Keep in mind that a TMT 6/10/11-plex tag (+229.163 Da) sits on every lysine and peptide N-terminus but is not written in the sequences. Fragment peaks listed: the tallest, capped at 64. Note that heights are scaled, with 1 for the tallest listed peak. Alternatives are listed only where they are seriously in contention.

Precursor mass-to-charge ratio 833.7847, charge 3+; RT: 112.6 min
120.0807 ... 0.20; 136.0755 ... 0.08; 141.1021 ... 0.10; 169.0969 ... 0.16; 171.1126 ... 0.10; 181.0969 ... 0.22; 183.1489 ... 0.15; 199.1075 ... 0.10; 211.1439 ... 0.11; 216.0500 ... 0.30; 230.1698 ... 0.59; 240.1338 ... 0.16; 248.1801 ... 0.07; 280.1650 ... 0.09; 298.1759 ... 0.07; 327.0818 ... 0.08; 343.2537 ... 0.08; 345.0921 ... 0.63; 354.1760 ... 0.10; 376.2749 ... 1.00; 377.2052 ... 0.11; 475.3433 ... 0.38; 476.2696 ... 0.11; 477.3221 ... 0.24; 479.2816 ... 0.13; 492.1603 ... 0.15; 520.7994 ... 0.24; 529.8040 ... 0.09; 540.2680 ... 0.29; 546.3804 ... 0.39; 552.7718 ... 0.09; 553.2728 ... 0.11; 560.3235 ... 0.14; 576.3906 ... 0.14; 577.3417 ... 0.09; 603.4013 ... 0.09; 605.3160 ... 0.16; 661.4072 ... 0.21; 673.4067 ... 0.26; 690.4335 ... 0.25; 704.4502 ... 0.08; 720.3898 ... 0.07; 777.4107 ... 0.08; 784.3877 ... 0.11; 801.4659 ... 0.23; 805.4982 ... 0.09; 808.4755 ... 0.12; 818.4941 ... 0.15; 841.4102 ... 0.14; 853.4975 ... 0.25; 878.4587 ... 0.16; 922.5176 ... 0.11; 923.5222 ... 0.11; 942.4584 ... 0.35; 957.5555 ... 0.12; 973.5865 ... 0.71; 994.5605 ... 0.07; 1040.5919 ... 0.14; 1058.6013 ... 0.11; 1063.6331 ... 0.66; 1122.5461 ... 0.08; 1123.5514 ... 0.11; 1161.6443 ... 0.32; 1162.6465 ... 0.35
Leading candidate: M[Oxidation]YPFGTPTVVPAANFDAVK
Probability correct: 99%
Error: +1.5 ppm | Intensity explained: 46% | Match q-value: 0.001 | Protein: Isoform A of Annexin B11 (AnxB11, Q9VXG4-2) | Protein's organism: Drosophila melanogaster | Residues whose order the peaks leave open: P3-F4, P7-V10, P11-A13
Interpreted peaks:
| m/z | ion |
|---|---|
| 120.0807 | Imm-F |
| 136.0755 | Imm-Y |
| 230.1698 | intact tag |
| 240.1338 | internal PAA |
| 280.1650 | internal PTV-18 |
| 298.1759 | internal PTV |
| 354.1760 | internal PAAN |
| 376.2749 | y1 |
| 377.2052 | b1 |
| 475.3433 | y2 |
| 476.2696 | b2-64 |
| 540.2680 | b2 |
| 546.3804 | y3 |
| 661.4072 | y4 |
| 720.3898 | b4-64 |
| 777.4107 | b5-64 |
| 784.3877 | b4 |
| 808.4755 | y5 |
| 841.4102 | b5 |
| 878.4587 | b6-64 |
| 922.5176 | y6 |
| 923.5222 | y6 M+1 |
| 942.4584 | b6 |
| 1122.5461 | b8-18 |
| 1123.5514 | b8-18 M+1 |
| 1161.6443 | y9 |
| 1162.6465 | y9 M+1 |

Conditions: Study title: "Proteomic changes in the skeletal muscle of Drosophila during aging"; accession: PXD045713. The sample was prepared from Drosophila melanogaster. Sample conditions: run type: fraction series; strain: w1118; material: thorax (skeletal muscle), male; mixed conditions: age 1 week and 8 weeks; fraction: 10. The sample was digested using trypsin. The spectra come from Orbitrap Fusion, and fragmentation was by HCD.